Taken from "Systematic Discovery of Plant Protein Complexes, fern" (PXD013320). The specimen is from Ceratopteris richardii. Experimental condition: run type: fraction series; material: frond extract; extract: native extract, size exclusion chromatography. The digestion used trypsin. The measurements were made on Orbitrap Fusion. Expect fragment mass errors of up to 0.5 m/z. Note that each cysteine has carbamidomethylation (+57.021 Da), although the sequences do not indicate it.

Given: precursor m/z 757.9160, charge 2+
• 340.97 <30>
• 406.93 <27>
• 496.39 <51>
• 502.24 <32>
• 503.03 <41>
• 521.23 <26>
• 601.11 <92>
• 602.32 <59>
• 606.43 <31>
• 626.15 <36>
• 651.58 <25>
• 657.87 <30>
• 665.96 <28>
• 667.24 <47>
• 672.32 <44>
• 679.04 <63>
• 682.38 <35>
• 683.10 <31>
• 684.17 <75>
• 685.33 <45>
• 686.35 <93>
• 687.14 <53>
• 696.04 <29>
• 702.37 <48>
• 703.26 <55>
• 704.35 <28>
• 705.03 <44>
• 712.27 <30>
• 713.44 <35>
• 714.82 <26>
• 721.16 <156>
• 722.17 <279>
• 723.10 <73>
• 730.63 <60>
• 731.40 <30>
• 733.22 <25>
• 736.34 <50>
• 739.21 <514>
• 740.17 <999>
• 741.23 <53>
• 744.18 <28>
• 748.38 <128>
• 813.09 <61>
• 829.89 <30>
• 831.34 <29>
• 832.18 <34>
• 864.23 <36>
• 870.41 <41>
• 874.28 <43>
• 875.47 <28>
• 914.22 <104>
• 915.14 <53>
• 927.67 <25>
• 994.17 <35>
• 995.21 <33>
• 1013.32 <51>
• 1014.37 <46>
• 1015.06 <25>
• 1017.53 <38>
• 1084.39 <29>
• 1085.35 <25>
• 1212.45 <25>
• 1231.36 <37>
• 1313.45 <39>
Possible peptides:
1. LAVFAVTEYNFLK	0.90
PTMs: none
Calculated monoisotopic mass: 1513.8181 Da
Precursor mass error: -0.4 ppm
Matched intensity: 14%
Source protein: Cysteine proteinase inhibitor (KP509_10G042200, A0A8T2U1A7)
Species: Ceratopteris richardii
Observed mass: 1513.817 Da
Peak annotations:
- y7, 914.22
- b6, 601.11
- y7 iso1, 915.14
- y8, 1013.32
- b7, 702.37
- y5-NH3, 667.24
- y4-H2O, 503.03
- y11-NH3, 1313.45
- y10, 1231.36
- b5, 502.24
- y9, 1084.39
- b8, 831.34
- y4, 521.23
- y9 iso1, 1085.35